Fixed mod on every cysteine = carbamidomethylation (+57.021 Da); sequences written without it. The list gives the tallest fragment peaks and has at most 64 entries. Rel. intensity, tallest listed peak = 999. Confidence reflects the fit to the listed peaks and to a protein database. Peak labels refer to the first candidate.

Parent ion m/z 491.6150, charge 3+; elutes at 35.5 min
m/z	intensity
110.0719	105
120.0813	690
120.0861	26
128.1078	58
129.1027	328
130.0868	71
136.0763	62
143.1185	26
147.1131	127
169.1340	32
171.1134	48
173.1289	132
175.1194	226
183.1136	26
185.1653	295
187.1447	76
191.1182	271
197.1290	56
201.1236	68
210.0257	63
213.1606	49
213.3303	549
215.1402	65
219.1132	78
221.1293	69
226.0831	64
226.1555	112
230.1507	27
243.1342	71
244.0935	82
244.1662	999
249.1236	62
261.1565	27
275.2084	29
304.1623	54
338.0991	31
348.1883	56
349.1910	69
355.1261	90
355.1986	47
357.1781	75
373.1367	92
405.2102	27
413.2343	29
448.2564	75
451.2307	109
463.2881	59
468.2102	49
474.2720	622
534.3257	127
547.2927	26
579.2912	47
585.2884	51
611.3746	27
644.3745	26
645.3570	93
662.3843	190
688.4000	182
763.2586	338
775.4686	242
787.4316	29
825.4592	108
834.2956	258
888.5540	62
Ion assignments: y(1)-18 (129.1027); y(1)-17 (130.0868); y(1) (147.1131); a(2) (185.1653); b(2) (213.1606); y(2) (275.2084); y(4) (463.2881); y(5) (534.3257); b(5) (585.2884); y(6)-18 (644.3745); y(6)-17 (645.3570); y(6) (662.3843); y(7) (775.4686); y(8) (888.5540)
Match: VIENELIQASTKK (confident)
Chemical formula: C64H113N17O22
Protein: T-cell activation inhibitor, mitochondrial (TCAIM, Q8N3R3)
Position in protein: 420-432
Species: Homo sapiens
Neutral mass: 1471.823 Da
Order not fixed by the main ion series: V1-I2, E3-E5, S10-T11

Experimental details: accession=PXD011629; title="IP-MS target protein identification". Digestion protease: trypsin. Peptide fragmentation: HCD.